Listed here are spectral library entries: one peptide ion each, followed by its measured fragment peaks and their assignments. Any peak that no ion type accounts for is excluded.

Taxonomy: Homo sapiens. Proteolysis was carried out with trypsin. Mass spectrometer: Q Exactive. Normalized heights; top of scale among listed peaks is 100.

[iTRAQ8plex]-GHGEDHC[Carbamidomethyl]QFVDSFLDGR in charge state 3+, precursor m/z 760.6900
101.071 9 Imm-Q
110.072 100 Imm-H
112.088 6 Imm-R-NH3
133.043 12 Imm-C(cam)
158.092 13 y1-NH3+
175.119 26 y1+
215.115 7 y2-NH3+
232.140 78 y2+
250.147 5 b2++
362.230 20 b1+
400.693 13 b5++
469.223 15 b6++
471.296 9 a2+
499.291 11 b2+
549.238 14 b7++
613.266 17 b8++
685.355 9 b4+
686.797 6 b9++
694.352 35 y6+
800.380 28 b5+
809.377 15 y7+
908.444 13 y8+
937.440 9 b6+
1055.514 11 y9+
ID confidence: 0.90

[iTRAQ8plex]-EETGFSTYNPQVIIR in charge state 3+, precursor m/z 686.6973
101.071 9 Imm-Q
102.055 11 Imm-E
136.076 100 Imm-Y
158.093 11 y1-NH3+
175.119 48 y1+
288.204 8 y2+
325.186 16 internal PQV
363.237 9 y6++
401.288 9 y3+
434.250 26 b1+
500.356 16 y4+
563.292 15 b2+
628.421 7 y5+
646.331 26 b3-H2O+
664.333 8 b3+
703.344 5 b4-H2O+
721.362 31 b4+
725.468 56 y6+
840.435 11 a5+
868.430 11 b5+
937.444 8 b6-H2O+
1002.570 8 y8+
1038.498 9 b7-H2O+
ID confidence: 0.99

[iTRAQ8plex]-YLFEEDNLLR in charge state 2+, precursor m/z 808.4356
102.055 9 Imm-E
112.087 10 Imm-R-NH3
136.076 72 Imm-Y
158.092 17 y1-NH3+
175.119 79 y1+
271.177 12 y2-NH3+
288.202 12 y2+
401.286 8 y3+
440.278 36 a1+
468.272 82 b1+
498.303 16 y4-NH3+
515.330 100 y4+
553.359 9 a2+
581.359 25 b2+
630.358 15 y5+
728.423 10 b3+
759.398 22 y6+
857.462 9 b4+
888.442 17 y7+
1035.511 32 y8+
1101.530 10 b6+
1148.597 45 y9+
1215.580 9 b7+
1311.658 81 b8-NH3+
ID confidence: 0.99

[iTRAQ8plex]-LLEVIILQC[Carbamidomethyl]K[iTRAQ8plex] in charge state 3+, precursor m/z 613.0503
101.071 10 Imm-Q
102.055 9 Imm-E
133.043 6 Imm-C(cam)
305.209 27 whole tag
390.298 10 a1+
418.293 66 b1+
451.315 85 y1+
531.378 23 b2+
611.344 29 y2+
632.430 6 a3+
660.419 100 b3+
722.379 14 y3-NH3+
731.488 5 a4+
739.404 10 y3+
759.487 71 b4+
852.486 9 y4+
872.572 38 b5+
985.653 11 b6+
ID confidence: 0.99